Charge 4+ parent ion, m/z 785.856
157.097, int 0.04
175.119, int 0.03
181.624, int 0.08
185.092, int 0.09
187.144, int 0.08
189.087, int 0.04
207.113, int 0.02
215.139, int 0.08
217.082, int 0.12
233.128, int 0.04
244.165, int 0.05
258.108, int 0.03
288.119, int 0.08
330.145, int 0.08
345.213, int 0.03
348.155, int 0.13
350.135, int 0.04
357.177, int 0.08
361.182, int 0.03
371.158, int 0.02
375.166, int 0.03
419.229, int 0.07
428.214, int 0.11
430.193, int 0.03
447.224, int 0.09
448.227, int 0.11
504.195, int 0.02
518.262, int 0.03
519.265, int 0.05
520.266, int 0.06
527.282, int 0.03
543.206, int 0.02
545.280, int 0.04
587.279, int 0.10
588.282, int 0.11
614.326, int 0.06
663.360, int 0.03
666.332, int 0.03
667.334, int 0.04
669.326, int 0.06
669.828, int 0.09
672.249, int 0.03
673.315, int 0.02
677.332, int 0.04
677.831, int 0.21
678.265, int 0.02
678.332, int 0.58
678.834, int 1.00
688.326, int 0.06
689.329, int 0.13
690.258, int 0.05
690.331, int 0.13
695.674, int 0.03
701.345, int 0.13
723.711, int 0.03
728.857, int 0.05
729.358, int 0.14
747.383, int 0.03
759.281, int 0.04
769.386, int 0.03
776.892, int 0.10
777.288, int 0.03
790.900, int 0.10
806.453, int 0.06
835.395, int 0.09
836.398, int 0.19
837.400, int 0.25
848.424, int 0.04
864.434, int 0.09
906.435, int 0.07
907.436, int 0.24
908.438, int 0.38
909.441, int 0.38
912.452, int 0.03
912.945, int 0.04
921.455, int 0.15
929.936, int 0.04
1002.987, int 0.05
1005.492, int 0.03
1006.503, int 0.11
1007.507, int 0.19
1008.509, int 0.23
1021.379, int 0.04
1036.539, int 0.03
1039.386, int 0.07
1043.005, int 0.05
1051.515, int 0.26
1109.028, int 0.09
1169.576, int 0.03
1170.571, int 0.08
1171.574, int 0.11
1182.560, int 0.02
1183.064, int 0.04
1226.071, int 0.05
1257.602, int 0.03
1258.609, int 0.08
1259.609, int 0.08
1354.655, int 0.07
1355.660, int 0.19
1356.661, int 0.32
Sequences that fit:
  TDATDGESFDPYNFSEAEKETPQVHTPK	99%
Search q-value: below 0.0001
Observed mass: 3139.395 Da
Order not shown by the fragments: T1-D2, T4-D5, G6-E7, E16-K19, E20-T21, P22-H25, P27-K28
Interpreted peaks:
244.165,y2 +PK
345.213,y3 +T
806.453,y7
1036.539,y9 +ET
747.383,y13^2
790.900,y14^2 +S
864.434,y15^2 +F
921.455,y16^2 +N
1002.987,y17^2 +Y
1051.515,y18^2 +P
701.345,y18^3
1109.028,y19^2 +D
1182.560,y20^2 +F
1226.071,y21^2 +S
217.082,b2 +TD
288.119,b3 +A
504.195,b5 +TD
690.258,b7 +GE
777.288,b8 +S
1039.386,b10 +FD
233.128,y4-NH3^2
912.452,y16-H2O^2
912.945,y16-NH3^2
1043.005,y18-NH3^2
371.158,b4-H2O
543.206,b6-H2O
672.249,b7-H2O
759.281,b8-H2O
1021.379,b10-H2O
189.087,a2
1183.064,y20^2+i

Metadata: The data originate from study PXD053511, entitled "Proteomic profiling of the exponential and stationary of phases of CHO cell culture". The sample material stems from Cricetulus griseus. Conditions of this sample: strain: CHO-K1GS (non-antibody producing); material: cell pellet; medium: CD FortiCHO with 4 mM L-glutamine; treatment: cycloheximide before harvest; dose: 100 µg/ml for 5 min; time: 96 h (exponential phase). Proteins were digested with trypsin. MS/MS on Orbitrap Eclipse, fragmentation by HCD.